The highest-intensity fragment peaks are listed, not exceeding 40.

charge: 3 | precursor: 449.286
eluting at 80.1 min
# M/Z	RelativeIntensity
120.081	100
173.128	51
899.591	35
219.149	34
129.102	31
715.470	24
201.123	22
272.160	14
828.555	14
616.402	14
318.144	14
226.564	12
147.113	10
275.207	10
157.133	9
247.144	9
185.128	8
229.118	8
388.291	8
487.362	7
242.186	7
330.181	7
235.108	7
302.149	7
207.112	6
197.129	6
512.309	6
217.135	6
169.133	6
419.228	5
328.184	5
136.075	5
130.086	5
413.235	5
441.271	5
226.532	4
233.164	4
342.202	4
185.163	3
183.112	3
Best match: VFSIAIVEVLKK 99%
PTMs: none | Calculated monoisotopic mass: 1344.8381 Da | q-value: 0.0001
Peak annotations: y1 at 147.113 | y2 at 275.207 | y3 at 388.291 | y4 at 487.362 | y5 at 616.402 | y6 at 715.470 | y7 at 828.555 | y8 at 899.591 | b2 at 247.144 | y1-18 at 129.102 | y1-17 at 130.086 | a2 at 219.149 | internal-IA-28 at 157.133 | internal-SI-28 at 173.128 | internal-SI-18 at 183.112 | internal-IA at 185.128 | internal-SI at 201.123 | internal-FS-28 at 207.112 | internal-VE at 229.118 | internal-FS at 235.108 | internal-LK at 242.186 | internal-SIA at 272.160 | internal-VEV at 328.184 | internal-IVE at 342.202 | internal-FSIA at 419.228 | internal-IVEV at 441.271 | imm. F at 120.081

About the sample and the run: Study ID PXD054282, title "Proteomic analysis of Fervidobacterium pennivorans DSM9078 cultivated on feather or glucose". The sample originates from Fervidobacterium pennivorans DSM 9078. Recorded for this sample: strain: DSM 9078; genome: CP003260. Proteins were cut into peptides with trypsin. Source instrument: Orbitrap Exploris 480.